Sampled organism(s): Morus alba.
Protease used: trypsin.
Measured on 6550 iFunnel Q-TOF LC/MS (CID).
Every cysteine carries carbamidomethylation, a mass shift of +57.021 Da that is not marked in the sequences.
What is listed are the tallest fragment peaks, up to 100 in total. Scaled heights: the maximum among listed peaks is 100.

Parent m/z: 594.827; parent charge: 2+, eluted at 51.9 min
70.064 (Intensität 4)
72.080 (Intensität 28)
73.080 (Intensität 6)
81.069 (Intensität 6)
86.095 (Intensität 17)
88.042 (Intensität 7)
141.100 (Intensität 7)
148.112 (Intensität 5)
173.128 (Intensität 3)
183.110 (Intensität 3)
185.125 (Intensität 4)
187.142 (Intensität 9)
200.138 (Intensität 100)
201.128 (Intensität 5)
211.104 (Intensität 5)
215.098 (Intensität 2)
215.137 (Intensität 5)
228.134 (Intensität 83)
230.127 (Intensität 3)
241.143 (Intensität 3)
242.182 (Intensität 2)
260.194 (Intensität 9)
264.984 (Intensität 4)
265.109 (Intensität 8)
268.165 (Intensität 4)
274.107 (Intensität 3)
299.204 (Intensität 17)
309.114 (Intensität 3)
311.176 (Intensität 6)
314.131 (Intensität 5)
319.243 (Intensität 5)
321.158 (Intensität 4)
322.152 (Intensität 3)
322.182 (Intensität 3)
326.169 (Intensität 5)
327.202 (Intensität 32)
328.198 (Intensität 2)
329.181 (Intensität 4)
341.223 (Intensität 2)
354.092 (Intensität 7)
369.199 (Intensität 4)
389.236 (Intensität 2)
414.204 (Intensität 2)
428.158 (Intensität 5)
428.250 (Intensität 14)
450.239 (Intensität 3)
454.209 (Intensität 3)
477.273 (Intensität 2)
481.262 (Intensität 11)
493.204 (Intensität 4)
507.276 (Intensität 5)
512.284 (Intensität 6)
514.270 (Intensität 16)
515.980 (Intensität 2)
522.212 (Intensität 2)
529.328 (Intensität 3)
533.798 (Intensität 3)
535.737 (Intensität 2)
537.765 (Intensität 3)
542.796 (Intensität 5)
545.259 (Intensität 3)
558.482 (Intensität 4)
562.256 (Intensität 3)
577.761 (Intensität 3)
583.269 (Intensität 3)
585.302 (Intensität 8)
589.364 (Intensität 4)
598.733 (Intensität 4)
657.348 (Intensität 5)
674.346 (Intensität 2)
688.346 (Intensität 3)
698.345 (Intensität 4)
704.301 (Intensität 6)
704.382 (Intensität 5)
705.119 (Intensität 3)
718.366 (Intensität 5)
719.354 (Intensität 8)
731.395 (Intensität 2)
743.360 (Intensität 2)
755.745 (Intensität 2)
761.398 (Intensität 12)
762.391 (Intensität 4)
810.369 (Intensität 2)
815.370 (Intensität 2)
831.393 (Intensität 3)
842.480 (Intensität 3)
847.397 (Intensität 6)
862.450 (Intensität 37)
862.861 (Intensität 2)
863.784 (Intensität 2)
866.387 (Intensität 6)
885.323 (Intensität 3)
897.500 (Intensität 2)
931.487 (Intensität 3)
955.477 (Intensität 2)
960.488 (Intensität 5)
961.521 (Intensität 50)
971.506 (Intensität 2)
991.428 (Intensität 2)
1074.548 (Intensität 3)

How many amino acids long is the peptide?
Peptide length = 11 residues.

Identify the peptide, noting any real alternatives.
NLVTGDISELK [0.99]

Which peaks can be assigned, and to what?
a2	200.14
b2	228.13
y9	961.52
y8	862.45
b3	327.20
imm V	72.08
imm L/I	86.10
a3	299.20
b4	428.25
y7	761.40
y9^2	481.26
y2	260.19
b2-17	211.10
y6	704.38
b6-17	583.27
y3	389.24

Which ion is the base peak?
Ion: a2. m/z: 200.138. Corresponds to the first 2 residues (NL), charge 1+, minus CO.